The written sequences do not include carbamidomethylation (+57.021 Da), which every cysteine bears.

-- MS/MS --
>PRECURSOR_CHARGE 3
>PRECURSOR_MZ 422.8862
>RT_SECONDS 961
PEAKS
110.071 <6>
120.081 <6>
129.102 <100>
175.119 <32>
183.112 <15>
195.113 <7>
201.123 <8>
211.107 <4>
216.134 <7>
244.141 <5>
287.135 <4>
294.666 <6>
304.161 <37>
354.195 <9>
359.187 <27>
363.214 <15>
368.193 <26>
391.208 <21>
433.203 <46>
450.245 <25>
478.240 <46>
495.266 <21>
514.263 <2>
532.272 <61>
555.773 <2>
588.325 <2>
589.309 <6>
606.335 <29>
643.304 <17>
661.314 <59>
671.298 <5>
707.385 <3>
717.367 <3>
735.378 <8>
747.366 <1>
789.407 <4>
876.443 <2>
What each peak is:
m/z 175.119: y1
m/z 304.161: y2
m/z 433.203: y3
m/z 532.272: y4
m/z 661.314: y5
m/z 789.407: y6
m/z 876.443: y7
m/z 555.773: y9++
m/z 244.141: b2
m/z 391.208: b3
m/z 478.240: b4
m/z 606.335: b5
m/z 735.378: b6
m/z 368.193: b6++
m/z 287.135: y2-NH3
m/z 514.263: y4-H2O
m/z 643.304: y5-H2O
m/z 588.325: b5-H2O
m/z 589.309: b5-NH3
m/z 294.666: b5-H2O++
m/z 717.367: b6-H2O
m/z 359.187: b6-H2O++
m/z 363.214: a3
m/z 450.245: a4
m/z 707.385: a6
m/z 216.134: internal SK
m/z 120.081: immonium F
Rank 1: RSFSKEVEER
Probability: 99%
Other contenders: none
Mods: none
Elemental formula: C53H87N17O19
Calculated mass: 1265.6364 Da
Precursor mass error: +0.3 ppm
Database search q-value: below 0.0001
Neutral mass: 1265.637 Da
Order not fixed by the main ion series: none

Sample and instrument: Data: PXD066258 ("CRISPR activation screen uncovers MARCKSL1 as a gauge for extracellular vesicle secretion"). Sample organism: Homo sapiens. Peptides were generated by digestion with trypsin. Precursor fragmentation: HCD.